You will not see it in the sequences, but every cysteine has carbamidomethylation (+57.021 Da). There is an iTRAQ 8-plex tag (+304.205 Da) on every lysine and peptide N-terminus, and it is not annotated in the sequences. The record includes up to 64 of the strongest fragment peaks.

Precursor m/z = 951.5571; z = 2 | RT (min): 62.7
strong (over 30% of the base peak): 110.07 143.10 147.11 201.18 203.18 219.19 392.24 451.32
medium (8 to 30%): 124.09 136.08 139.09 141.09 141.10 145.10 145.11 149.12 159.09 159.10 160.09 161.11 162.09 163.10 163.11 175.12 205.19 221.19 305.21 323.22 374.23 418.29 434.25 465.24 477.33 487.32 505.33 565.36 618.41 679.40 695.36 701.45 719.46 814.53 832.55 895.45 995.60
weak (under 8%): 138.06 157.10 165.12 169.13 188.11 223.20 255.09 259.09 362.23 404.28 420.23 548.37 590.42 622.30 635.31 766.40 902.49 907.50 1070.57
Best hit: SLLTLYLDNNK
Confidence in the match: 99%
Modifications: only the fixed ones; Chemical formula: C72[13C]14H144N20[15N]2O25; Bond coverage: 9 of 10; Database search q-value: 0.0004; Cleavage: one end was not made by the enzyme; Order not fixed by the main ion series: L7-D8
Fragment matches: 136.08 immonium Y, 305.21 tag ion, 392.24 b1, 451.32 y1, 477.33 a2, 487.32 b2-H2O, 505.33 b2, 565.36 y2, 590.42 a3, 618.41 b3, 679.40 y3, 701.45 b4-H2O, 719.46 b4, 814.53 b5-H2O, 832.55 b5, 907.50 y5, 995.60 b6, 1070.57 y6

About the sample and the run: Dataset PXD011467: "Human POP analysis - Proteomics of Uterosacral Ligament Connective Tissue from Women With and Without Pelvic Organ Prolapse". The biological source of the sample is Homo sapiens. Conditions of this sample: material: uterosacral ligament connective tissue. Digest: trypsin. Data acquired on Q Exactive.